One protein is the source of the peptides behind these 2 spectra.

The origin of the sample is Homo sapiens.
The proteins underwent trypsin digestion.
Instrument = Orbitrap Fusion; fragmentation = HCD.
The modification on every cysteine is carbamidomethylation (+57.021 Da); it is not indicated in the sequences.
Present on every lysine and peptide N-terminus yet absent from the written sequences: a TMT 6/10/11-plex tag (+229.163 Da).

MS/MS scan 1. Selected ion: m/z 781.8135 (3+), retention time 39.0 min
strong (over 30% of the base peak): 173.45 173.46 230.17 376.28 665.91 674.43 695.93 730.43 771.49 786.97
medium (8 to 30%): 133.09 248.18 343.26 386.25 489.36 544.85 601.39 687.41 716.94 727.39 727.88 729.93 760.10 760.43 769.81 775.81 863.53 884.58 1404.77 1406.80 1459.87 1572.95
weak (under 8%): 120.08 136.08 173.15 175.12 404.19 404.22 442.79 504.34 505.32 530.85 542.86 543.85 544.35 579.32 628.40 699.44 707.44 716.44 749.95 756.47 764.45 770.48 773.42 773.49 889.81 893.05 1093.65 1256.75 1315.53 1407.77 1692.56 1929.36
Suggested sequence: LKPQYLEELPGQLK (99%)
Fragment assignments: y1 376.28, y2 489.36, y4 674.43, y5 771.49, y5++ 386.25, y6 884.58, y6++ 442.79, b1 343.26, b5++ 544.85, b6++ 601.39, b7++ 665.91, b8 1459.87, b8++ 730.43, b9 1572.95, b9++ 786.97, precursor-H2O+++ 775.81, imm. Y 136.08, tag ion 230.17

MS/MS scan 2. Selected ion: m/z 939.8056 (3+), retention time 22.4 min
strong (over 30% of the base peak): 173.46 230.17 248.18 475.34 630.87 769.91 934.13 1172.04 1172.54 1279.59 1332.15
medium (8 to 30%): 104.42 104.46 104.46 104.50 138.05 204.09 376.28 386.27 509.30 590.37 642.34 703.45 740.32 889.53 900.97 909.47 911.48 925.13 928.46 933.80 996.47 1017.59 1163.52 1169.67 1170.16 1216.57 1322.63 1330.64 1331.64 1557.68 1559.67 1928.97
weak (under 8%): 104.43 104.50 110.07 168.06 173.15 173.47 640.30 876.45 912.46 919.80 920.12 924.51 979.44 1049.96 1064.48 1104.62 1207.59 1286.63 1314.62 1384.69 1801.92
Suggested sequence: RYTCGEAPDYDRSQWLDVK (99%)
Fragment assignments: y1 376.28, y2 475.34, y3 590.37, y4 703.45, y5 889.53, y6 1017.59, y6++ 509.30, y7 1104.62, y8++ 630.87, y10++ 769.91, y13++ 911.48, y18++ 1216.57, b1 386.27, b6 996.47, b9 1279.59, b9++ 640.30, b11 1557.68, b17++ 1172.04, b17-NH3++ 1163.52, precursor-H2O+++ 933.80, precursor-NH3+++ 934.13, tag ion 230.17, b17++ isotope 1172.54

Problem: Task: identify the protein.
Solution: Glutathione S-transferase Mu 3 (GSTM3, P21266).

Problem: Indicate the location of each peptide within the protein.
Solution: RYTCGEAPDYDRSQWLDVK (36-54), LKPQYLEELPGQLK (127-140).

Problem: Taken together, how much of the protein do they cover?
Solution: In residues: 33 of 225, or 15%.